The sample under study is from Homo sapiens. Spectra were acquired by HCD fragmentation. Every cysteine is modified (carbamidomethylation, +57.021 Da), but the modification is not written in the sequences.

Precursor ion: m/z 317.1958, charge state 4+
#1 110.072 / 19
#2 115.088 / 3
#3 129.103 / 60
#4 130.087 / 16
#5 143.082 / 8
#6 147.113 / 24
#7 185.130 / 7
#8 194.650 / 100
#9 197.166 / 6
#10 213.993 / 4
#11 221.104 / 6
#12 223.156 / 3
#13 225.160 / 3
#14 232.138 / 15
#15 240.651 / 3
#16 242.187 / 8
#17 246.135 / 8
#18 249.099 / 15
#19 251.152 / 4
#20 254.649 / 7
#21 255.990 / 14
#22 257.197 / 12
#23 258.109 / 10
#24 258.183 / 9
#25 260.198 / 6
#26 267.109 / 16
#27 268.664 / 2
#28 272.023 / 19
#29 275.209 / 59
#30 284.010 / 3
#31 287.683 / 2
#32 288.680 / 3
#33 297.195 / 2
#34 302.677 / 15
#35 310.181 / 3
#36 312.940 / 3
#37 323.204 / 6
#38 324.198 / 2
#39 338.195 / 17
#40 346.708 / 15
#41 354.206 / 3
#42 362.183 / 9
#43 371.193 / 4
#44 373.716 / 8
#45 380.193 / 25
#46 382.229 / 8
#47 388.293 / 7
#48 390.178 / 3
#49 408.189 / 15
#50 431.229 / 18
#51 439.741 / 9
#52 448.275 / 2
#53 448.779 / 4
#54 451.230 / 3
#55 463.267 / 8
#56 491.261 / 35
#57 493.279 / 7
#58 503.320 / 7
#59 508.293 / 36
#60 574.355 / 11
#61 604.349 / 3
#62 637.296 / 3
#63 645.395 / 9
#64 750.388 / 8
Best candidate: KLEHIAADIKK
ID confidence: very strong, 99%
Calculated mass: 1264.7503 Da | Matched intensity: 83% | Bonds covered: 9 of 10 | Order taken from the database: K1-L2
Fragment ions: y3^2 194.650 | y1-18 129.103 | y2 275.209 | b4 508.293 | b4-17 491.261 | internal-LEH 380.193 | y1 147.113 | immonium H 110.072 | b8-17^2 431.229 | b6-17^2 338.195 | y1-17 130.087 | internal-EH 267.109 | internal-EH-18 249.099 | b6^2 346.708 | b5-17^2 302.677 | y2-18 257.197 | y5 574.355 | internal-AAD 258.109 | y2-17 258.183 | b8^2 439.741 | y6 645.395 | internal-LEH-18 362.183 | b4-17^2 246.135 | b7-17^2 373.716 | b7^2 382.229 | internal-AA 143.082 | b2 242.187 | y3 388.293 | y4 503.320 | internal-IA 185.130 | internal-LEHI 493.279 | b4^2 254.649 | y6^2 323.204 | internal-IAAD 371.193 | internal-HI 251.152 | p-17^4 312.940 | internal-EHIA 451.230 | b2-17 225.160 | internal-AA-28 115.088 | b5-17 604.349 | b3-17 354.206 | internal-HI-28 223.156 | y8^2 448.275 | y5^2 287.683